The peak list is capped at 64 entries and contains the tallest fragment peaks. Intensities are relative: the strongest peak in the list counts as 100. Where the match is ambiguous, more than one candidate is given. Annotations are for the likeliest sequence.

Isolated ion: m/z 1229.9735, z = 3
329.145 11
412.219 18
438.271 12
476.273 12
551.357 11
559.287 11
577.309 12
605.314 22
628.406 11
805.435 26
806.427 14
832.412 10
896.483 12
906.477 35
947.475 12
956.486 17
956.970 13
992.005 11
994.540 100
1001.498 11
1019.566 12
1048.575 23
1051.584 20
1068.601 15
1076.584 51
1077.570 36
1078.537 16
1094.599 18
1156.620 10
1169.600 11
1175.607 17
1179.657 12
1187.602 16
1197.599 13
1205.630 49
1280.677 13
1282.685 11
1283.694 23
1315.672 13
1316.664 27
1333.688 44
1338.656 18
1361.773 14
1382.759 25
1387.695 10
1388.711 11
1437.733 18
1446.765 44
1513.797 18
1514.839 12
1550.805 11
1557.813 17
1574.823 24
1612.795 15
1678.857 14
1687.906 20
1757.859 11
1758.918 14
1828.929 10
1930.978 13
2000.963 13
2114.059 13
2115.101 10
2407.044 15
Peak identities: 476.27 is y4, 605.31 is y5, 805.44 is y7, 906.48 is y8, 1019.57 is y9, 1076.58 is y10, 1205.63 is y11, 1333.69 is y12, 1446.77 is y13, 1574.82 is y14, 1687.91 is y15, 1758.92 is y16, 1388.71 is y25²⁺, 1068.60 is b9, 1283.69 is b11, 1382.76 is b12, 1513.80 is b13, 1757.86 is b15, 1828.93 is b16, 2000.96 is b18, 2114.06 is b19, 1187.60 is y11-H2O, 1315.67 is y12-H2O, 1316.66 is y12-NH3, 1557.81 is y14-NH3, 1550.81 is y28-NH3²⁺, 1051.58 is b9-NH3, 956.49 is b17-H2O²⁺, 956.97 is b17-NH3²⁺, 992.01 is b18-H2O²⁺, 1169.60 is b21-NH3²⁺
Best candidate: QITVEELVRSQVMDEATALQLQEGLTSIEEVTK [0.99]
Modifications: none
Explained intensity: 54%
Bond coverage: 19 of 32
Protein match: Plectin (Plec, Q9QXS1)
Residues: 4035-4067
Precursor neutral mass: 3686.899 Da

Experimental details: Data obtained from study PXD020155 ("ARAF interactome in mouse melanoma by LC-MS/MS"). Sample: Mus musculus. Sample details: strain: NRAS-mutated mouse melanoma cells; material: cultured melanoma cells; medium: HAM F-12 with 10% fetal bovine serum; extract: anti-ARAF immunoprecipitation, on-bead tryptic digest. Proteolysis: trypsin. Instrument = Q Exactive HF-X; fragmentation = HCD.